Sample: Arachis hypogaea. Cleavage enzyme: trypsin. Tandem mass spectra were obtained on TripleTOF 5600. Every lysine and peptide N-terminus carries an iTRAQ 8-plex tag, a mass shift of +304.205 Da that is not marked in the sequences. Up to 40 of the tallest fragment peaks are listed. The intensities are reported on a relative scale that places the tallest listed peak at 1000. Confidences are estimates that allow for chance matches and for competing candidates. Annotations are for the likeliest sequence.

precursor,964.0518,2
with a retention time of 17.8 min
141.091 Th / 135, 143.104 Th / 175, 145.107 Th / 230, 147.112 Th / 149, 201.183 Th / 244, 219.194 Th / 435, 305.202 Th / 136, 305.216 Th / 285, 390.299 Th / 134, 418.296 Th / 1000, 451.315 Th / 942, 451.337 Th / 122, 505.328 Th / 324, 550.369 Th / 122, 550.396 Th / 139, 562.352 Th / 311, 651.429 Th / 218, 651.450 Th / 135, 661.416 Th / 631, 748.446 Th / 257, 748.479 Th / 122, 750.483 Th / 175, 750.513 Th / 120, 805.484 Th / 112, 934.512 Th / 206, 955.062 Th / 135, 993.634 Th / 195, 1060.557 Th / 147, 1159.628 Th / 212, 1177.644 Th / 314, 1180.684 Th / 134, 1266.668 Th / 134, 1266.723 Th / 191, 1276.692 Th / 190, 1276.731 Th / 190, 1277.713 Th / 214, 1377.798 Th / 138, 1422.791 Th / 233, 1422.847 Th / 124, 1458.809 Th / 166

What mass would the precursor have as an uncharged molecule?
With 1.00728 as the proton mass, (m/z − 1.00728) × 2 = 1926.089 Da.

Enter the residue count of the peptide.
Residue count: 14.

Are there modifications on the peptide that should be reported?
No reportable modification.

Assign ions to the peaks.
a1 (390.299) | b1 (418.296) | y1 (451.315) | b2 (505.328) | y2 (550.396) | b3 (562.352) | y3 (651.429) | b4 (661.416) | b5 (748.446) | y4 (750.513) | b6 (805.484) | b7 (934.512) | precursor-18^2 (955.062) | y7 (993.634) | b9-18 (1060.557) | b10-18 (1159.628) | b10 (1177.644) | y10 (1266.723) | b11 (1276.692) | y12 (1422.791) | b13-18 (1458.809)

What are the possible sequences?
ISGVSGEGSVVTVK
How sure: 99%

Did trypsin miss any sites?
Count: 0.